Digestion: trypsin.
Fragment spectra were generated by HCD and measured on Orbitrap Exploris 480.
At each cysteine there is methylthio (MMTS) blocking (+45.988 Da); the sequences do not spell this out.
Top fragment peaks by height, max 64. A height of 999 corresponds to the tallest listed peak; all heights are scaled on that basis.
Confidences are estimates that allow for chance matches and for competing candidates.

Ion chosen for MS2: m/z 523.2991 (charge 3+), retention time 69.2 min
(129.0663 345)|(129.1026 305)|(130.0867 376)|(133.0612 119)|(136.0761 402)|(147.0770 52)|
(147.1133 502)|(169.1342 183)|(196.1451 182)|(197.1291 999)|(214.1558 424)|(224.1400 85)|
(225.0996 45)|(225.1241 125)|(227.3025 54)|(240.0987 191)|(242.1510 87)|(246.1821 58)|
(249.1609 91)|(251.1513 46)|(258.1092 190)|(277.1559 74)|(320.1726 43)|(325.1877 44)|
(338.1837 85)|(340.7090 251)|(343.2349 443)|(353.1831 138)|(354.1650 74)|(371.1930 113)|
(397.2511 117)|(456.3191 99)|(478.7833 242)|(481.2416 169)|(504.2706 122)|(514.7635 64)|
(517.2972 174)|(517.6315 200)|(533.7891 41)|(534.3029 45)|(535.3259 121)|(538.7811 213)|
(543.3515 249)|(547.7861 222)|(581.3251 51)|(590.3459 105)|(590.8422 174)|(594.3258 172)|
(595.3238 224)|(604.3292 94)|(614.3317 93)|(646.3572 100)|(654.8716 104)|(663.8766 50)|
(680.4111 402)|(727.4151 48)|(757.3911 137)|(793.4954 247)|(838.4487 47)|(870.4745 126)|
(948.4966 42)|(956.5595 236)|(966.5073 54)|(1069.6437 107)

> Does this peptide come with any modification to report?
No.

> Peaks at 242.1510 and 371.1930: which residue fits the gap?
The residue matching the gap of 129.0420 is glutamate (E), residue mass 129.0426.

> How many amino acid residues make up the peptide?
Number of residues: 13.

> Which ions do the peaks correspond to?
129.10 = y1-H2O | 130.09 = y1-NH3 | 136.08 = imm. Y | 147.11 = y1 | 169.13 = internal PV-CO | 197.13 = internal PV | 214.16 = a2 | 224.14 = b2-H2O | 225.10 = internal HS | 225.12 = b2-NH3 | 240.10 = internal EQ-H2O | 242.15 = b2 | 246.18 = y2 | 249.16 = internal IY-CO | 251.15 = internal LH | 258.11 = internal EQ | 277.16 = internal IY | 320.17 = internal LHS-H2O | 338.18 = internal LHS | 340.71 = y6²⁺ | 343.23 = y3 | 353.18 = b3-H2O | 354.17 = b3-NH3 | 371.19 = b3 | 397.25 = y7²⁺ | 456.32 = y4 | 478.78 = y8²⁺ | 481.24 = b4-H2O | 504.27 = b8-H2O²⁺ | 517.30 = precursor-H2O³⁺ | 517.63 = precursor-H2O³⁺+i | 535.33 = y9²⁺ | 543.35 = y5 | 547.79 = b9-H2O²⁺ | 590.35 = y10-H2O²⁺ | 590.84 = y10-NH3²⁺ | 594.33 = b5-H2O | 604.33 = b10-H2O²⁺ | 654.87 = y11-H2O²⁺ | 663.88 = y11²⁺ | 680.41 = y6 | 757.39 = b6-H2O | 793.50 = y7 | 870.47 = b7-H2O | 956.56 = y8 | 1069.64 = y9

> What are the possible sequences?
QIEQIYLHSLPVK (near certain, 99%)

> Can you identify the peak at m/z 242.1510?
That peak, m/z 242.1510, is b2: the first 2 residues (QI), charge 1+.

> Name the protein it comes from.
Small ribosomal subunit protein uS5x (RPS2C, P49688), residues 71 to 83 (not unique: other genes encoding it, 2).

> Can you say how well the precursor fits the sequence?
The expected m/z is 523.2996, making the error -1.0 ppm.

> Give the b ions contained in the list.
b2 and b3.